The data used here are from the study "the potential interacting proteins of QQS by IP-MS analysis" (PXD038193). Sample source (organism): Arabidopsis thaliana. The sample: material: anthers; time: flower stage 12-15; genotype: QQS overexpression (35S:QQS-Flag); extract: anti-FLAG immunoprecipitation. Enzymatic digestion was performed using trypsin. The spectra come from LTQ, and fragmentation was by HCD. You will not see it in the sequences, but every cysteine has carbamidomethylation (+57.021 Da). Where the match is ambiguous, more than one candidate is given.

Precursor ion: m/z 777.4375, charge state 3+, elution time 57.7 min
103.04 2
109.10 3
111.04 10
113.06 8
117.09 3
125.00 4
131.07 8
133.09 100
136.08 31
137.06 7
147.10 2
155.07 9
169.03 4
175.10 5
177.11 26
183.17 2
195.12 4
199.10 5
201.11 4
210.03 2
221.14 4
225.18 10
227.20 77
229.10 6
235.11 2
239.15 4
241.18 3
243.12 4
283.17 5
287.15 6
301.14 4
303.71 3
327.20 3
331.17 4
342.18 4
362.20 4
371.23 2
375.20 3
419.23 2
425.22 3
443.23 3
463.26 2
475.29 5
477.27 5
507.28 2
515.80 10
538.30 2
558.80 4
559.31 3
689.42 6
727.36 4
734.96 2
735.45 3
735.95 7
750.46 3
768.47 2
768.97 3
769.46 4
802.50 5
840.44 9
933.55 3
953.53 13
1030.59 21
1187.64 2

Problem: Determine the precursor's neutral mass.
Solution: Applying (m/z − 1.00728) × 3 yields 2329.291 Da.

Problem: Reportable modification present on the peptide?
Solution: The answer is no.

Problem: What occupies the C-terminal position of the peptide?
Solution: K, that is, lysine.

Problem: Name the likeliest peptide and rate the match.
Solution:
1) SPLSVNEIIYALPMLTILTNK [99%]

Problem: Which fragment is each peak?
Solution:
- immonium Y, 136.08
- LPM internal, 342.18
- y3, 362.20
- PMLT internal, 443.23
- y4, 475.29
- y9-17(2+), 507.28
- y9(2+), 515.80
- y6, 689.42
- b7, 727.36
- y7, 802.50
- b8, 840.44
- y8, 933.55
- b9, 953.53
- y9, 1030.59